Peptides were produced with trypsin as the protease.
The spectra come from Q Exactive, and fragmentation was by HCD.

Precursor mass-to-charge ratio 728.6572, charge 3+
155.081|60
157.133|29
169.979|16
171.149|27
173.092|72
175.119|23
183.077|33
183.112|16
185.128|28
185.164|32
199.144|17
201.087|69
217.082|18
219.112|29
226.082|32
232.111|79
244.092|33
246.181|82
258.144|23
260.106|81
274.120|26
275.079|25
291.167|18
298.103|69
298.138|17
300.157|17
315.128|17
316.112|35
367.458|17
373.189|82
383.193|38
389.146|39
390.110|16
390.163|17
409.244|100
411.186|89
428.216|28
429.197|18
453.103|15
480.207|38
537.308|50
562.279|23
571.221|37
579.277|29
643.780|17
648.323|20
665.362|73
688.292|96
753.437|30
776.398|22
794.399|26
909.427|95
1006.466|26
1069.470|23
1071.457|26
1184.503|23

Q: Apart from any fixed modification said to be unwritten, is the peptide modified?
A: Yes, namely carbamidomethylation on C5 and carbamidomethylation on C11.

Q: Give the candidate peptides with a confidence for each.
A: EADLC[+57.0215]VLAENC[+57.0215]DEQQYVK
Certainty: near certain
Next best: none close

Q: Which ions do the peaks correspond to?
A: 157.133 -> int(LA-CO) | 173.092 -> a2 | 183.077 -> b2-H2O | 185.128 -> int(LA) | 201.087 -> b2 | 226.082 -> int(EN-H2O) | 232.111 -> int(C[+57.0215]V-CO) | 244.092 -> int(EN) | 246.181 -> y2 | 260.106 -> int(C[+57.0215]V) | 274.120 -> int(LC[+57.0215]) | 275.079 -> int(NC[+57.0215]) | 298.103 -> b3-H2O | 300.157 -> int(ADL) | 315.128 -> int(AEN) | 316.112 -> b3 | 373.189 -> int(LC[+57.0215]V) | 389.146 -> int(DLC[+57.0215]) | 390.110 -> int(NC[+57.0215]D) | 409.244 -> y3 | 411.186 -> b4-H2O | 428.216 -> int(LAEN) | 429.197 -> b4 | 537.308 -> y4 | 571.221 -> b5-H2O | 648.323 -> y5-NH3 | 665.362 -> y5 | 688.292 -> b6 | 776.398 -> y6-H2O | 794.399 -> y6 | 909.427 -> y7 | 1069.470 -> y8

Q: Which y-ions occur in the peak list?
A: y2, y3, y4, y5, y6, y7 and y8.

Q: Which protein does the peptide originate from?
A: 40S ribosomal protein S12 (TRIADDRAFT_36212, B3S0X8, Trichoplax adhaerens), residues 57 to 74.

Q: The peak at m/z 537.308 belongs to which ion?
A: m/z: 537.308 | Ion: y4 | Description: the last 4 residues (QYVK), charge 1+